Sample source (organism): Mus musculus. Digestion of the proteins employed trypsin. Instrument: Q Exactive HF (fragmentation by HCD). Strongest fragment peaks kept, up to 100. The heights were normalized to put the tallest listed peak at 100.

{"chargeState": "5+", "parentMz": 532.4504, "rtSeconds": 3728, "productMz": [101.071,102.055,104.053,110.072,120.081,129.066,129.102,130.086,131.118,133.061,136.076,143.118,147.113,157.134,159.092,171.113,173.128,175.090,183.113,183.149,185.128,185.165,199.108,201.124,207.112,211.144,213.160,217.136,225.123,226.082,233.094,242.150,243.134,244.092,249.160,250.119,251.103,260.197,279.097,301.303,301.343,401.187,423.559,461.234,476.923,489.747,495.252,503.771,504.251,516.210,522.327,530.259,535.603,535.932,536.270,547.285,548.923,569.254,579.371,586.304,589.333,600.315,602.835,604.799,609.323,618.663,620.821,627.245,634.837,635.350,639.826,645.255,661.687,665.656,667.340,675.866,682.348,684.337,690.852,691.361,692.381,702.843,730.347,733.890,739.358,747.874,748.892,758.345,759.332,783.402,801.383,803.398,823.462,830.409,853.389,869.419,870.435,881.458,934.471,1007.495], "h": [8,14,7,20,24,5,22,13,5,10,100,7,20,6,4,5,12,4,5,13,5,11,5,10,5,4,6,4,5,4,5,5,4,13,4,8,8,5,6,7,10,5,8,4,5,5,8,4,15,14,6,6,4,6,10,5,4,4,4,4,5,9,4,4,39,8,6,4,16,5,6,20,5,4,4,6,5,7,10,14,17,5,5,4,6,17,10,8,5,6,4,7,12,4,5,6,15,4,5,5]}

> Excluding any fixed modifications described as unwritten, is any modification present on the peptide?
No, none.

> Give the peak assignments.
imm(Q) = 101.071, imm(E) = 102.055, imm(M) = 104.053, imm(H) = 110.072, y1-H2O = 129.102, y1-NH3 = 130.086, imm(Y) = 136.076, y1 = 147.113, a2 = 171.113, internal PI-CO = 183.149, b2 = 199.108, internal PI = 211.144, internal EL-H2O = 225.123, internal TM = 233.094, internal EL = 243.134, internal DQ = 244.092, internal YD-CO = 251.103, internal YD = 279.097, b4 = 401.187, y8-H2O(2+) = 495.252, y8(2+) = 504.251, b5 = 516.210, y10-H2O(2+) = 600.315, y10(2+) = 609.323, b6-H2O = 627.245, b6 = 645.255, y11-NH3(2+) = 682.348, y5 = 684.337, y11(2+) = 690.852, a7 = 730.347, y12-NH3(2+) = 739.358, y12(2+) = 747.874, b7 = 758.345, y6 = 783.402, y13-NH3(2+) = 803.398, y14(2+) = 869.419, y7 = 870.435, y8 = 1007.495

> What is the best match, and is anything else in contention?
PTMADELYDQNYPIHSVEDRHK, almost certain